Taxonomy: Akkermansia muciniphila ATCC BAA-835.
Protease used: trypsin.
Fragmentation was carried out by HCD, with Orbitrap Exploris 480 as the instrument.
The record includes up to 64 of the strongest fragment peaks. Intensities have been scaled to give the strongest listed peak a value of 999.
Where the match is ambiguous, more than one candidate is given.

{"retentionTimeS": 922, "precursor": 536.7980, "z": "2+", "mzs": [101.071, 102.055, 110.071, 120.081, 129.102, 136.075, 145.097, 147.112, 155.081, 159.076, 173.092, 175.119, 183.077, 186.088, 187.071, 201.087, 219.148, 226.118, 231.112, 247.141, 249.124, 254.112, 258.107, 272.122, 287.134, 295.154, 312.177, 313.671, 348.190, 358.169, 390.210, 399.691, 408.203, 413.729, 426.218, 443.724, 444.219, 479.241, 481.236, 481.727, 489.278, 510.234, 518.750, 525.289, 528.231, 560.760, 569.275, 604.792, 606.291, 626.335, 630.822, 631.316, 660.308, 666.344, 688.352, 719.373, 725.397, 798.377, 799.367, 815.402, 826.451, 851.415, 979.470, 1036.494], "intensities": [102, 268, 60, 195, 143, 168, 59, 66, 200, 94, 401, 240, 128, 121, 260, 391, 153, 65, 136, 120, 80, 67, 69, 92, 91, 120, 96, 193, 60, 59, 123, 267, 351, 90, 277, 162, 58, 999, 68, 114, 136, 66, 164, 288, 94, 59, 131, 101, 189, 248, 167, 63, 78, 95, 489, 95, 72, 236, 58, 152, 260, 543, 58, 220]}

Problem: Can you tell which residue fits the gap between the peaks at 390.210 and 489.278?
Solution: The distance between the peaks is 99.068, which fits the residue mass of valine (V), 99.068.

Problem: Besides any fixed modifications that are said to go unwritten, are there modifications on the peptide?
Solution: No reportable modification.

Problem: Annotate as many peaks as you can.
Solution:
imm H	110.071
imm F	120.081
y1	175.119
a2	219.148
b2	247.141
y6 2+	313.671
b3	348.190
y4	390.210
y8 2+	413.729
y5	489.278
y6	626.335
y7	725.397
y8	826.451

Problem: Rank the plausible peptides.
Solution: FVTVHVTGGR (0.99)
Probably co-isolated: EAAEATGQYYVNHR (3+), giving b2 201.087, b3 272.122, y2 312.177, y3 426.218, y4 525.289, y5 688.352, y6 851.415, y7 979.470, y8 1036.494